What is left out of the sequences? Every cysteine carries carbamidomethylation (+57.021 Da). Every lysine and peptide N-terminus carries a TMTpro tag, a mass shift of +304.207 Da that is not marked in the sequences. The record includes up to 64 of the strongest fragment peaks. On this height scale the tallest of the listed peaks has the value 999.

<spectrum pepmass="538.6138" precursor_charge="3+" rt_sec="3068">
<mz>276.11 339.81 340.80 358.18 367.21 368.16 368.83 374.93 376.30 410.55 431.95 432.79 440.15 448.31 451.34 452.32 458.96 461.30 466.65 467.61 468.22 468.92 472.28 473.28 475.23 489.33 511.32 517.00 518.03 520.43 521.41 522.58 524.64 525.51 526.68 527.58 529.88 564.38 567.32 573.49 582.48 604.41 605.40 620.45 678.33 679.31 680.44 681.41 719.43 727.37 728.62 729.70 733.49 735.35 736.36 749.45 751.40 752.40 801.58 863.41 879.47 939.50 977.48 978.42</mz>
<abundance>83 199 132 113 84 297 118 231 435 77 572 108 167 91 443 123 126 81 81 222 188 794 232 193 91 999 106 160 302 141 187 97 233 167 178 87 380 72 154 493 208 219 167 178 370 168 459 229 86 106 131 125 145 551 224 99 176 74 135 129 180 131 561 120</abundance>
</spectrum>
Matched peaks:
678.33 y5
339.81 y5^2+
735.35 y6
368.16 y6^2+
863.41 y7
524.64 y9^2+
567.32 b2
680.44 b3
751.40 b4
879.47 b5
468.92 b6^2+
564.38 y4-NH3
733.49 b4-H2O
679.31 y5 isotope
681.41 b3 isotope
736.36 y6 isotope
752.40 b4 isotope
Putative peptide: N[Deamidated]FIAQGPYENR
Est. probability: 0.95
Modified residues: deamidation on N1
Error: +1.6 ppm
Explained intensity: 32%
Bonds covered: 5 of 10
From protein: V-type proton ATPase subunit B, brain isoform (ATP6V1B2, P21281)
Residues the ladder does not order: N1-F2, P7-R11

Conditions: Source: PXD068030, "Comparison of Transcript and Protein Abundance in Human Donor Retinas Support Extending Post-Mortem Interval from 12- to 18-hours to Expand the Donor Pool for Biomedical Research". Taxonomy: Homo sapiens. Recorded for this sample: material: retina (macular punch inferior to fovea); mixed in multiplex: post-mortem interval 12 h and 18 h, 7 donors; fraction: high pH fraction 21% acetonitrile. The enzyme used for digestion was trypsin. The instrument in this experiment was Orbitrap Eclipse; ions were fragmented by CID. MS2 resolution: low (0.5 m/z tolerance).